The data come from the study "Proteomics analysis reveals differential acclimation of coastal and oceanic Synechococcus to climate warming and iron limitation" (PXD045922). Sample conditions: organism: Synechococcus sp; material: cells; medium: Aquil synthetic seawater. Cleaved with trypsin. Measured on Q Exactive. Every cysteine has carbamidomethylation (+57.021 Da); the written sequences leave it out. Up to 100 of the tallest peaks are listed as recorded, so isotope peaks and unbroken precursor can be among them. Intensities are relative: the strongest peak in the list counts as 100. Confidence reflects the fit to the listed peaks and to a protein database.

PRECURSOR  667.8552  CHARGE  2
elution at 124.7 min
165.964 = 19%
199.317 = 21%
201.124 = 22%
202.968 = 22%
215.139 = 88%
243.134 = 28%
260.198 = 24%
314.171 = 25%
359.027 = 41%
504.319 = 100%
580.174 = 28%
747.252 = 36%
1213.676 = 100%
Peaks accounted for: 504.319 y4, 215.139 a2, 243.134 b2, 314.171 b3, 260.198 y2
Likeliest peptide: ELALM[Oxidation]EQPFIK - 90%
Modified residues: oxidation on M5 | Molecular formula: C61H99N13O18S | Calculated monoisotopic mass: 1333.6952 Da | Precursor mass error: +0.5 ppm | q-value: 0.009 | Neutral mass: 1333.696 Da